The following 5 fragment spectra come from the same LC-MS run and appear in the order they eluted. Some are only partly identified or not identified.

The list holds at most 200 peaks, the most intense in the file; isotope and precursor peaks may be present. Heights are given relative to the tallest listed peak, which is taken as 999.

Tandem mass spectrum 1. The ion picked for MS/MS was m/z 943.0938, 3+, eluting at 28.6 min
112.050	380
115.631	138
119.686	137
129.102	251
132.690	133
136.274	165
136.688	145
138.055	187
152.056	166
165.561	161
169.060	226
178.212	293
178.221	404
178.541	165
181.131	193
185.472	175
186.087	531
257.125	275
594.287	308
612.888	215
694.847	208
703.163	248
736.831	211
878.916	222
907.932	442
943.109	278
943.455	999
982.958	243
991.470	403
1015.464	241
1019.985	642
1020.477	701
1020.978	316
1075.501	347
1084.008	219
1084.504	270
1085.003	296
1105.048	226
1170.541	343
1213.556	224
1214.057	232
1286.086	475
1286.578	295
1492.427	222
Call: unassigned

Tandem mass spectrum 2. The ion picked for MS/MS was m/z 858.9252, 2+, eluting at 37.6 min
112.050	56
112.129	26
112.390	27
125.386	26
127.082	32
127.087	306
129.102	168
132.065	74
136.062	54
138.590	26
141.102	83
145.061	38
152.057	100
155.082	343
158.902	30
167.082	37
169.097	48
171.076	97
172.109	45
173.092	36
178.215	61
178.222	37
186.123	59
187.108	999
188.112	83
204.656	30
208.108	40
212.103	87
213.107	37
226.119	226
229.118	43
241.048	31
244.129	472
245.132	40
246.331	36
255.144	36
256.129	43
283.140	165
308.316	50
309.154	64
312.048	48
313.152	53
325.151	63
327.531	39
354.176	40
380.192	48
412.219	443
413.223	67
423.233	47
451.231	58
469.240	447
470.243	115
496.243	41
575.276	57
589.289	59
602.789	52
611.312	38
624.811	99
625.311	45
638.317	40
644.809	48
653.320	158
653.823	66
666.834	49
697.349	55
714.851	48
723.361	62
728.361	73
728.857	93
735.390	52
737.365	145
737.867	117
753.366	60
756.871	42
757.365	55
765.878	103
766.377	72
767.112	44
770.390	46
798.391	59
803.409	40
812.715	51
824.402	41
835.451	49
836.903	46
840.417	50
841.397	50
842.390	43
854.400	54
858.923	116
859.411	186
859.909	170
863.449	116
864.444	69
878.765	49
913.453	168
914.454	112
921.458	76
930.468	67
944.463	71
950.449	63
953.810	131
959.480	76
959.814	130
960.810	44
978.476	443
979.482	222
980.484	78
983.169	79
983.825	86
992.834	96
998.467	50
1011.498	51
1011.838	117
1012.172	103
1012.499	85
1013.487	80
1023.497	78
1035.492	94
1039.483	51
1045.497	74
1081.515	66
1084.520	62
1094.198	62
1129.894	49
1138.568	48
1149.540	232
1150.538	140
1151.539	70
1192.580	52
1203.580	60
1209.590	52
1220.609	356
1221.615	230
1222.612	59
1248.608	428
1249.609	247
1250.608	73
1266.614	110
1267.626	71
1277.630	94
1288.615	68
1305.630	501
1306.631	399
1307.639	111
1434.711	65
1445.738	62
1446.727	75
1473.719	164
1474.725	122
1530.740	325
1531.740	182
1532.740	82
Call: no reliable match

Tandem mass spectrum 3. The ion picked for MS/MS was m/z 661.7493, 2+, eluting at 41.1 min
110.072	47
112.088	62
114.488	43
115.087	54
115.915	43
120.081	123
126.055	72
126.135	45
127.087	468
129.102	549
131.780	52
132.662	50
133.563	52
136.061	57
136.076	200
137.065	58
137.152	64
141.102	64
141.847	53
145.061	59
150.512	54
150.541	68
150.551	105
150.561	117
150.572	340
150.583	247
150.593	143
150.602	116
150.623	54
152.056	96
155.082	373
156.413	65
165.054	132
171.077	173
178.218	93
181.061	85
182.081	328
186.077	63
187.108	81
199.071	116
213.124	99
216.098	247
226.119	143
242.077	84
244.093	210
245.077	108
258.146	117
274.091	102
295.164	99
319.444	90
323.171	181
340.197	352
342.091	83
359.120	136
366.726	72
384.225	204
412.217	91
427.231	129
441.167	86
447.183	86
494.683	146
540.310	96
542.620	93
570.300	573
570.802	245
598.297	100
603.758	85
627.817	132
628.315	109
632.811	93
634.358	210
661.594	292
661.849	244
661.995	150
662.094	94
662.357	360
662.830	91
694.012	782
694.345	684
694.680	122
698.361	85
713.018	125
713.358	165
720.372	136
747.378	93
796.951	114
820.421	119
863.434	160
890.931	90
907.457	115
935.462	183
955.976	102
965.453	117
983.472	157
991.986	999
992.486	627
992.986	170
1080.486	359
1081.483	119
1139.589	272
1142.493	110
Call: unidentified

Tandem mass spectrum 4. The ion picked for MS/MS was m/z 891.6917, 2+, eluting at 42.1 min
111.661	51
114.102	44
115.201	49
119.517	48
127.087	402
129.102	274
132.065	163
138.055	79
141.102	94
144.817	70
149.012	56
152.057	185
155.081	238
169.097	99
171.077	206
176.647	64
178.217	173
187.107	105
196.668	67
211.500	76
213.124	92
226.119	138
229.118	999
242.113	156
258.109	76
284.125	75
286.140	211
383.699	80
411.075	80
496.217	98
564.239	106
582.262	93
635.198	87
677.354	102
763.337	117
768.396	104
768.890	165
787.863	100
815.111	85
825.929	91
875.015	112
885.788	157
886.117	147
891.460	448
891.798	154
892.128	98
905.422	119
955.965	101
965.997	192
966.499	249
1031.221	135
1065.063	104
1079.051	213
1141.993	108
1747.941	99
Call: unidentified

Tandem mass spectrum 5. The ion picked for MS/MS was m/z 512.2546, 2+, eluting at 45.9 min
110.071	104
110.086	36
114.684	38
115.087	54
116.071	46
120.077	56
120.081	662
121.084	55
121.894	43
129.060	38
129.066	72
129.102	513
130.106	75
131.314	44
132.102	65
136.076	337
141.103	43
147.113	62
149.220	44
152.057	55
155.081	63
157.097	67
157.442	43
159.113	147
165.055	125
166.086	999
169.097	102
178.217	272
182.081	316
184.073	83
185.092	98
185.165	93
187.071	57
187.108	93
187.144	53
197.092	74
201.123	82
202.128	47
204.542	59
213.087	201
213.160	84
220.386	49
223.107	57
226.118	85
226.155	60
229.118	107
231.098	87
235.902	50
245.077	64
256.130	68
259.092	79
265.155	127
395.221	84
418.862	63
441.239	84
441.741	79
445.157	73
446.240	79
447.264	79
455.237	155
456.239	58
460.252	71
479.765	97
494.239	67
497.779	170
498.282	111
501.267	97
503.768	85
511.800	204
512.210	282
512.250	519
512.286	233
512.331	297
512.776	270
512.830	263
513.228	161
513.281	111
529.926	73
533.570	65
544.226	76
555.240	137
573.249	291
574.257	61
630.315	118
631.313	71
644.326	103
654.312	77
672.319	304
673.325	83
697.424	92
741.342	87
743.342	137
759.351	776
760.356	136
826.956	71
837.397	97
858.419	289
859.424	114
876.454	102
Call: SVKGEEEVF (85%)
Matched peaks: 120.08 is imm. F; 121.08 is imm. F M+1; 159.11 is a2; 166.09 is y1; 169.10 is b2-H2O; 187.11 is b2; 265.16 is y2; 445.16 is int. GEEE; 501.27 is b5; 512.25 is prec²⁺; 630.32 is b6; 631.31 is b6 M+1; 741.34 is b7-H2O; 759.35 is b7; 760.36 is b7 M+1; 837.40 is y7; 858.42 is b8; 859.42 is b8 M+1

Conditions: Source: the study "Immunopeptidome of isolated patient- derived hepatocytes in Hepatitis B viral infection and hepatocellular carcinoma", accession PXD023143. Sample origin: Homo sapiens. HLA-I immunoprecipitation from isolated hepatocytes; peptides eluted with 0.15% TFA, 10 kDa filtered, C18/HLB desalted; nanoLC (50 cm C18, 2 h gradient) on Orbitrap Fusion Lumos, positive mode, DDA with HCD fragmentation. Sample details: extract: HLA-I bound peptides (immunoprecipitation). Take into account that no protease digestion was applied to these peptides. Fragmentation: HCD; instrument: Orbitrap Fusion Lumos.